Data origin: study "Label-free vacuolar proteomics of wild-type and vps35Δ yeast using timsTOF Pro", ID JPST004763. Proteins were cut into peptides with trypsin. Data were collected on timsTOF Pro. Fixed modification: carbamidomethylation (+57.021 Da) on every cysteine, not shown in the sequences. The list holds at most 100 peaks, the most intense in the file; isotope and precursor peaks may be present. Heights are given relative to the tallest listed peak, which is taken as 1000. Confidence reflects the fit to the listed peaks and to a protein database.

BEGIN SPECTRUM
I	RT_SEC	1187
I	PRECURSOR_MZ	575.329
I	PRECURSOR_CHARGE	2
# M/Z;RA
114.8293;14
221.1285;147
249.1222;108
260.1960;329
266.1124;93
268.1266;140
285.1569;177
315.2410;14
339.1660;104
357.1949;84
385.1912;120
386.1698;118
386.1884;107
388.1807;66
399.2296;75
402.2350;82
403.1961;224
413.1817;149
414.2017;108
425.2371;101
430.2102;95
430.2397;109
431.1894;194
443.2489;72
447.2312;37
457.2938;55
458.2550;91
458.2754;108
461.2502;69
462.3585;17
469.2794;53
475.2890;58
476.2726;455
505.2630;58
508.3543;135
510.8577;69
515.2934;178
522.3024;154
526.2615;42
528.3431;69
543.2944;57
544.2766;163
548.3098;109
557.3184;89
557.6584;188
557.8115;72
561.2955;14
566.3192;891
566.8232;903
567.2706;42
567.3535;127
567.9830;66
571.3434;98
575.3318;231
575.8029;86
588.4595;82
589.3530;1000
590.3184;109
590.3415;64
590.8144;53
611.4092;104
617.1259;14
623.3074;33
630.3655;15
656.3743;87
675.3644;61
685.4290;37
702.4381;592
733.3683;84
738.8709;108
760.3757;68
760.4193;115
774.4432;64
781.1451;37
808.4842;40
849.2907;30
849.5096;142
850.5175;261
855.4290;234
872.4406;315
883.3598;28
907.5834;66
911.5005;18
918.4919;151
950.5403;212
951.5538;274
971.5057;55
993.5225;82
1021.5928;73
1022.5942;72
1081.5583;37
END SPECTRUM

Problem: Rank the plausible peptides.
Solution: QATFLLTDIK
How sure: very strong, 99%
Alternatives: none

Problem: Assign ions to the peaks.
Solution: 221.1285 internal TF-CO; 249.1222 internal TF; 260.1960 y2+; 430.2102 b4-H2O+; 431.1894 b4-NH3+; 443.2489 internal LLTD; 458.2550 y4-H2O+; 475.2890 internal TFLL; 476.2726 y4+; 543.2944 b5-H2O+; 544.2766 b5-NH3+; 561.2955 b5+; 566.3192 p-H2O++; 566.8232 p-NH3++; 571.3434 y5-H2O+; 575.3318 p++; 589.3530 y5+; 656.3743 b6-H2O+; 702.4381 y6+; 849.5096 y7+; 872.4406 b8-H2O+; 950.5403 y8+; 1021.5928 y9+; 1022.5942 y9+ isotope

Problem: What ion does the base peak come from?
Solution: mz=589.3530; ion=y5+; description=the last 5 residues (LTDIK), charge 1+

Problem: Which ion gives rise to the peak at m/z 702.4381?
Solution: mz=702.4381; ion=y6+; description=the last 6 residues (LLTDIK), charge 1+

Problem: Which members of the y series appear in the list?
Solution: y2, y4, y5, y6, y7, y8 and y9.

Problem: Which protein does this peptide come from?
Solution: Sister chromatid cohesion protein 1 (MCD1, Q12158), residues 85 to 94.